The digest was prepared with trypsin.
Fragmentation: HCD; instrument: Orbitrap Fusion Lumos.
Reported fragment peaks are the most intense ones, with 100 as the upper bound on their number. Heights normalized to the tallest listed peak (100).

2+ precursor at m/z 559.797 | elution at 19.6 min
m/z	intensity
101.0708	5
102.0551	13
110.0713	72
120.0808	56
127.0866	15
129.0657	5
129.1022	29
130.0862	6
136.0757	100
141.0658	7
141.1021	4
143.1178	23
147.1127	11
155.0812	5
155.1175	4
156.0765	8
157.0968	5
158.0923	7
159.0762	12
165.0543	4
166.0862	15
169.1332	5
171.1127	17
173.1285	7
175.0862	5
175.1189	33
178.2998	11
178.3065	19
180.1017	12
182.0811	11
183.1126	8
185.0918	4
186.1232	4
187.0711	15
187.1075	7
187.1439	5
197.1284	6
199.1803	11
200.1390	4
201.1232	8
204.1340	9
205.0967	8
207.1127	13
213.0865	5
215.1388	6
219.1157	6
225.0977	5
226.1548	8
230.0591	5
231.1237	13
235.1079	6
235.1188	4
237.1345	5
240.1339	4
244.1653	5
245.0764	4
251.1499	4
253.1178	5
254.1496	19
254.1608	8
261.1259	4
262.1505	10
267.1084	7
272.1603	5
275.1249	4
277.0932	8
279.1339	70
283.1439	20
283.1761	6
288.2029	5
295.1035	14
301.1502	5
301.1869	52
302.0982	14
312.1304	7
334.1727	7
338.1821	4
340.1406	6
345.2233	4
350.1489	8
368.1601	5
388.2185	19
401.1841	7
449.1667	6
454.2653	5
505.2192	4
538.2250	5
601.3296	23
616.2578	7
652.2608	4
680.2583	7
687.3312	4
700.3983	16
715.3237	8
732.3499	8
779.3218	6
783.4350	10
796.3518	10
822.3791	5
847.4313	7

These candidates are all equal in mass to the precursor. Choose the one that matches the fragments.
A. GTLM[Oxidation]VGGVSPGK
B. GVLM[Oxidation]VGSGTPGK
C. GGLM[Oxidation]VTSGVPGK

(A)

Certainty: 0.99
Identified fragments:
  147.1127 y1
  204.1340 y2
  301.1869 y3
  388.2185 y4
  601.3296 y7
  700.3983 y8
  847.4313 y9
  159.0762 b2
  272.1603 b3
  129.1022 y1-H2O
  130.0862 y1-NH3
  186.1232 y2-H2O
  187.1075 y2-NH3
  283.1761 y3-H2O
  783.4350 y9-CH4SO
  141.0658 b2-H2O
  254.1496 b3-H2O
  401.1841 b4-H2O
  454.2653 b5-CH4SO
  244.1653 a3